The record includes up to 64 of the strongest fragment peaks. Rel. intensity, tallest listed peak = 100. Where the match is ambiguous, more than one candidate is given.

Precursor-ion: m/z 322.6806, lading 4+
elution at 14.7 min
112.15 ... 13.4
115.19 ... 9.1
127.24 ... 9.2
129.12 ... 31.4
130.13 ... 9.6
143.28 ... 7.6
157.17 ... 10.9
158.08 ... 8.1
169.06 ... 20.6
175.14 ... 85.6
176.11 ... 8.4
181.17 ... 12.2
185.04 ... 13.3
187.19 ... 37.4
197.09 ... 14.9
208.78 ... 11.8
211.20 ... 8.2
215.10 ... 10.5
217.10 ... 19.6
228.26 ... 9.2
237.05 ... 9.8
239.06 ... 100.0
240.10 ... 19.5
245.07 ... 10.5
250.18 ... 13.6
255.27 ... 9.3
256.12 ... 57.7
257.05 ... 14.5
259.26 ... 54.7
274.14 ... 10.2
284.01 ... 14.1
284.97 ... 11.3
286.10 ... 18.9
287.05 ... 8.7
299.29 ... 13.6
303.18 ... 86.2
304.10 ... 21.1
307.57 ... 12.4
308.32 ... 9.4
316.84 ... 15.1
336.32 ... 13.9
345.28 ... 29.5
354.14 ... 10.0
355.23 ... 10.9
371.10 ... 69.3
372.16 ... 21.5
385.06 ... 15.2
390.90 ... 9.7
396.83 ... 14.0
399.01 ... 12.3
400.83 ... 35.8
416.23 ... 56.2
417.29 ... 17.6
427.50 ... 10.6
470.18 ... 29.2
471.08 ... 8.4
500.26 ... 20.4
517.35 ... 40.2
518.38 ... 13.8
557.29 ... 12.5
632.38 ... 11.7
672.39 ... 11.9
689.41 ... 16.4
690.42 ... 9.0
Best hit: VRVDEGDTIKR
Confidence in the match: high, 99%
Mods: none; Molecular formula: C53H94N18O19; Calculated monoisotopic mass: 1286.6943 Da; Precursor mass error: -0.8 ppm; Share of listed intensity explained: 43%; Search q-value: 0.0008
Ions assigned: 143.28 y2-H2O^2, 175.14 y1, 256.12 b2, 259.26 y4^2, 303.18 y2, 316.84 y5^2, 345.28 y6^2, 355.23 b3, 416.23 y3, 417.29 y3 isotope, 470.18 b4, 471.08 b4 isotope, 500.26 y4-NH3, 517.35 y4, 518.38 y4 isotope, 557.29 b10^2, 632.38 y5, 689.41 y6, 690.42 y6 isotope

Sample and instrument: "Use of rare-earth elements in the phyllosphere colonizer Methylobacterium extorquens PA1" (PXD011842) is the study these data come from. The sample under study is from Methylorubrum extorquens PA1. Conditions of this sample: strain: PA1; material: bacterial cells. Digestion protease: trypsin. The mass spectrometer used was Orbitrap Fusion, with HCD as the fragmentation method. The fragment scans are low resolution (about ±0.5 m/z).